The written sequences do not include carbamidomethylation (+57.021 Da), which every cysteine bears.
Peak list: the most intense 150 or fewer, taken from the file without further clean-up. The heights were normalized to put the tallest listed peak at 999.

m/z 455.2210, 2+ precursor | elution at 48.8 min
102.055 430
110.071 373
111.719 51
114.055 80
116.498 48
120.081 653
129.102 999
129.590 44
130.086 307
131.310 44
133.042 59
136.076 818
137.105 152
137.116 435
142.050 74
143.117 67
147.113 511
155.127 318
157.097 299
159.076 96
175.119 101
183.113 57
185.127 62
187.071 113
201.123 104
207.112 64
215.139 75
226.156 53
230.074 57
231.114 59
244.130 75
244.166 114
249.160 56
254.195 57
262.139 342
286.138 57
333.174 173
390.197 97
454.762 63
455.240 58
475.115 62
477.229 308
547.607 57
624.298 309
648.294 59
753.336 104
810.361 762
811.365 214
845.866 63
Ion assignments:
147.11	y1 +K
262.14	y2 +N(deam)
333.17	y3 +A
390.20	y4 +G
477.23	y5 +S
624.30	y6 +F
753.34	y7 +E
810.36	y8 +G
157.10	b2 +VG
286.14	b3 +E
648.29	b7
130.09	y1-17
244.13	y2-18
129.10	a2
159.08	int(GE-28)
187.07	int(GE)
102.06	immonium E
120.08	immonium F
811.37	y8 iso1
Proposed peptides: {"VGEFSGAN(deam)K": "almost certain, 99%"}
Modifications: deamidation on N8
Chemical formula: C39H60N10O15
Precursor mass error: +3.8 ppm
From protein: Thioredoxin (TXN, P10599)
Species: Homo sapiens
Neutral mass: 908.427 Da
Residues whose order the peaks leave open: none

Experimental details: Source organism: Homo sapiens. Recorded for this sample: material: formalin-fixed paraffin-embedded tumor tissue; clinical group: diffuse large B-cell lymphoma; mixed: patient tumor and super-SILAC cell line standard; extract: tryptic peptides, strong anion exchange fractionation. Peptides were generated by digestion with trypsin. Fragmentation method: HCD.